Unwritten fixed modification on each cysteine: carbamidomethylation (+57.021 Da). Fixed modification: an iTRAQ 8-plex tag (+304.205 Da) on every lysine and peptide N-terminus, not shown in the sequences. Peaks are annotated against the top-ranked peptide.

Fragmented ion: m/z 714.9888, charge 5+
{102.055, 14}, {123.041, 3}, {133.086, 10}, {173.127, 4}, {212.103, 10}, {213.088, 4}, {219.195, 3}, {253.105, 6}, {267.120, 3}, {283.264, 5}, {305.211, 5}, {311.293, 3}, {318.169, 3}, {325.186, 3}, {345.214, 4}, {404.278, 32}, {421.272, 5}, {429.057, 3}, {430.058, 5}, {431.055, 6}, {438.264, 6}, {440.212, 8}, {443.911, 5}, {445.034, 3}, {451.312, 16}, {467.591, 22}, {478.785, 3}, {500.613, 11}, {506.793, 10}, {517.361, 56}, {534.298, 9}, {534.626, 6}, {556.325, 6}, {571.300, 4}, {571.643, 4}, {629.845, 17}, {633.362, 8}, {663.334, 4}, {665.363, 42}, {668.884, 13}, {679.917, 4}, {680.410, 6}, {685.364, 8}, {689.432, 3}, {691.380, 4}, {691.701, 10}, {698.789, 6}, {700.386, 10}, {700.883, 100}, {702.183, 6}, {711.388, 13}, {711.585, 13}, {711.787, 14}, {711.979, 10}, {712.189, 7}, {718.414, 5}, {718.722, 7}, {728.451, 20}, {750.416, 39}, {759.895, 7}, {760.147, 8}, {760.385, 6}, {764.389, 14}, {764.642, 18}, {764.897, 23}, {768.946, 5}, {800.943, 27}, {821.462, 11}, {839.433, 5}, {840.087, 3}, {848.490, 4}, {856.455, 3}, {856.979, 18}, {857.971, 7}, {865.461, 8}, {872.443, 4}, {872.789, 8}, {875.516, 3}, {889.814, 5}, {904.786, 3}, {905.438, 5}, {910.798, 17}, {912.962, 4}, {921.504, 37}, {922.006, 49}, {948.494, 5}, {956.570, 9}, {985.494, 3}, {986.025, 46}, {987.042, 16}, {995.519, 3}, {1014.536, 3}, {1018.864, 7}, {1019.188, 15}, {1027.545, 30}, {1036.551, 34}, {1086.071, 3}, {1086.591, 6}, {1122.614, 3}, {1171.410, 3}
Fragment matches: 451.312 -> y1, 689.432 -> y3, 345.214 -> y3 2+, 875.516 -> y5, 438.264 -> y5 2+, 506.793 -> y6 2+, 556.325 -> y7 2+, 629.845 -> y8 2+, 665.363 -> y9 2+, 443.911 -> y9 3+, 700.883 -> y10 2+, 467.591 -> y10 3+, 750.416 -> y11 2+, 500.613 -> y11 3+, 800.943 -> y12 2+, 534.298 -> y12 3+, 865.461 -> y13 2+, 839.433 -> y20 3+, 872.443 -> y21 3+, 910.798 -> y22 3+, 948.494 -> y23 3+, 1018.864 -> y25 3+, 404.278 -> b1, 517.361 -> b2, 728.451 -> b4, 956.570 -> b6, 679.917 -> b9 2+, 821.462 -> b12 2+, 856.979 -> b13 2+, 921.504 -> b14 2+, 986.025 -> b15 2+, 1036.551 -> b16 2+, 1086.071 -> b17 2+, 633.362 -> y9-CH4SO 2+, 668.884 -> y10-CH4SO 2+, 718.414 -> y11-CH4SO 2+, 768.946 -> y12-CH4SO 2+, 856.455 -> y13-H2O 2+, 1027.545 -> b16-H2O 2+, 702.183 -> precursor-CH4SO 5+, 711.388 -> precursor-H2O 5+, 711.585 -> precursor-NH3 5+, 212.103 -> int. PN, 325.186 -> int. IPN, 440.212 -> int. PNLD, 102.055 -> imm(E), 305.211 -> cleaved tag, 711.787 -> precursor-NH3 5+ 13C, 922.006 -> b14 2+ 13C
Call: VIPNLDVFRPADAEETVAAM[+15.9949]VHSVTHK
Estimated probability: 99%
Chemical formula: C144[13C]14H256N42[15N]2O47S; Precursor mass error: -1.4 ppm; Matched intensity: 72%; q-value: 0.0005; Source protein: Transketolase (PTTT1_LOCUS46362, A0A8J9SVE5); Taxon: Phaeodactylum tricornutum; Observed mass: 3569.908 Da; Order not fixed by the main ion series: P3-N4, F8-R9, P10-D12, S23-V24, T25-H26

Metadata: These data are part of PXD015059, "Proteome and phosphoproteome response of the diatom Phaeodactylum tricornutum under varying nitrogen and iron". Organism of origin: Phaeodactylum tricornutum. Sample details: material: cells. The proteins had been digested by trypsin. MS used: LTQ Orbitrap Velos.